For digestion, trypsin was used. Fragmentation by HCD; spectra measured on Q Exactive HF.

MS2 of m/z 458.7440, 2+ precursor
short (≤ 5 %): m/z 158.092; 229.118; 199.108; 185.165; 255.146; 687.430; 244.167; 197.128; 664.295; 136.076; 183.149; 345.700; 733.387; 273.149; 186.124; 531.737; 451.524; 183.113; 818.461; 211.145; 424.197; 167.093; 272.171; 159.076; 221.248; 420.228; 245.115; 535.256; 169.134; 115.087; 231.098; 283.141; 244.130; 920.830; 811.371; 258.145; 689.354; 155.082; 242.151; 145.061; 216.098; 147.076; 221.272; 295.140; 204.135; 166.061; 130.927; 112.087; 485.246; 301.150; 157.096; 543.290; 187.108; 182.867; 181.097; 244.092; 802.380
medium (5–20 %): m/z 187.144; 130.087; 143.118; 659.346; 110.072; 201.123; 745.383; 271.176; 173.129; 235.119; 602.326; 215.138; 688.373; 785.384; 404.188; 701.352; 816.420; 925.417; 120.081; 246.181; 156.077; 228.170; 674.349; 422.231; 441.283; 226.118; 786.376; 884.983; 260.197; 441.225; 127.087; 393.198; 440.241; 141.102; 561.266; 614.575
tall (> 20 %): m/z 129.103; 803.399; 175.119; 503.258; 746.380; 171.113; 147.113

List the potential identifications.
1. IGSGVVNDR (secure, 99%)

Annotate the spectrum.
imm(R-NH3) 112.087 | a2 143.118 | y1-NH3 158.092 | b2 171.113 | y1 175.119 | int. SGV-H2O 226.118 | int. SGV 244.130 | b3 258.145 | int. GSGV 301.150 | y8-H2O++ 393.198 | y3 404.188 | y4-H2O 485.246 | y4 503.258 | y5 602.326 | y6 659.346 | y7 746.380 | y8-H2O 785.384 | y8-NH3 786.376 | y8 803.399

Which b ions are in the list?
b2 and b3.